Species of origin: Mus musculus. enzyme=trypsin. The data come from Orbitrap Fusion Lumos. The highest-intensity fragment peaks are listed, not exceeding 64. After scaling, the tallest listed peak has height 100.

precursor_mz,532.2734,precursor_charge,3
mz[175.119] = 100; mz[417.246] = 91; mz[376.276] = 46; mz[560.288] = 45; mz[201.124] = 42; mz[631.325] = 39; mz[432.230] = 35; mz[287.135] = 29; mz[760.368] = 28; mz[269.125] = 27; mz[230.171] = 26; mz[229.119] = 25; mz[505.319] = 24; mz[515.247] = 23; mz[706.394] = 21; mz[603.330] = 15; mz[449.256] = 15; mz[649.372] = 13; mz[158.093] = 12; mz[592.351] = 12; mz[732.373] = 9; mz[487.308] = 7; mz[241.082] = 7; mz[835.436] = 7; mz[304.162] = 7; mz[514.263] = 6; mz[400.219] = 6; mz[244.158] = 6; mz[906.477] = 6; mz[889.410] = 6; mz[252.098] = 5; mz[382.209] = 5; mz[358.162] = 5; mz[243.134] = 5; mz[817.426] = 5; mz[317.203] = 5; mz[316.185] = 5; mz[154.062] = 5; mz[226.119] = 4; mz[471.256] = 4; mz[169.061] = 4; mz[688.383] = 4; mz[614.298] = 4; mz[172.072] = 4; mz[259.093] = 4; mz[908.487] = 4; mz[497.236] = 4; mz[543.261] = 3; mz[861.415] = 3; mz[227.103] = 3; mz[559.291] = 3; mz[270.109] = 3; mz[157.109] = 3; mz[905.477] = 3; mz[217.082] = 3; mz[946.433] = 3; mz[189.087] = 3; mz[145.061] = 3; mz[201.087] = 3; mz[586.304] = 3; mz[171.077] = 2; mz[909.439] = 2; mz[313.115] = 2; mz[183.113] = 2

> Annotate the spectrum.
{"y1": 376.276, "y2": 505.319, "y3": 592.351, "y4": 649.372, "y5": 706.394, "y6": 835.436, "b1": 317.203, "b2": 432.230, "b3": 560.288, "b4": 631.325, "b5": 760.368, "b6": 889.410, "b7": 946.433, "y2-18": 487.308, "y2-18(2+)": 244.158, "y4-18(2+)": 316.185, "y5-18": 688.383, "y6-18": 817.426, "b3-17": 543.261, "b4-17": 614.298, "a4": 603.330, "a5": 732.373, "a6": 861.415, "tag ion": 230.171}

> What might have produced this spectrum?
{"[+229.1629]-SDQAEEGGSEK[+229.1629]": 0.99}